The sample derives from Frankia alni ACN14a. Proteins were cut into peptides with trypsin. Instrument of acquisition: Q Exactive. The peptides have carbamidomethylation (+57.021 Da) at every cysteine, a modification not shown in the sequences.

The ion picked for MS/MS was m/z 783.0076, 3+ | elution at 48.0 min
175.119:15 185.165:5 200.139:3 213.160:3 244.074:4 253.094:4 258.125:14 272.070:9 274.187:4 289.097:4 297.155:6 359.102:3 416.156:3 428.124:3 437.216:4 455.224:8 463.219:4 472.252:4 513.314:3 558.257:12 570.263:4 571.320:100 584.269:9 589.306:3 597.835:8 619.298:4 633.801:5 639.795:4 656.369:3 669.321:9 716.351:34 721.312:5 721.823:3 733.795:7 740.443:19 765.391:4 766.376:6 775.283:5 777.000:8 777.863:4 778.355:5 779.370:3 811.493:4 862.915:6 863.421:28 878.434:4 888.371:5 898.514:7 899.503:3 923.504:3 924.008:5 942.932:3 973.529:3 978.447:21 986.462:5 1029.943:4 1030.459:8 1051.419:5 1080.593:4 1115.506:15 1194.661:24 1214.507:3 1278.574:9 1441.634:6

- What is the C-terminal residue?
  The residue is arginine (R).

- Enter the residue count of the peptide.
  20 amino acid residues.

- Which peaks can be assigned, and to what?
  y7 at 716.351 | y8 at 863.421 | y9 at 978.447 | y1 at 175.119 | y10 at 1115.506 | y10²⁺ at 558.257 | y11 at 1278.574 | b2-NH3 at 272.070 | parent-H2O³⁺ at 777.000 | b12-H2O²⁺ at 733.795 | y15²⁺ at 862.915 | y12 at 1441.634 | b8-H2O at 888.371 | b7-H2O at 775.283 | y13²⁺ at 777.863 | y11²⁺ at 639.795 | y6 at 619.298 | b2 at 289.097 | internal HD at 253.094 | b3-NH3 at 359.102 | internal YHD at 416.156 | y16²⁺ at 942.932 | b10-H2O at 1214.507

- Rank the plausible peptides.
    QCSSCGLLYYHDFPGVCAGR (0.99)

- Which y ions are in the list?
  y1, y6, y7, y8, y9, y10, y11, y12, y13, y15 and y16.

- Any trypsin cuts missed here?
  None were missed.

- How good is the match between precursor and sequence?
  +1.3 ppm, based on a calculated m/z of 783.0066.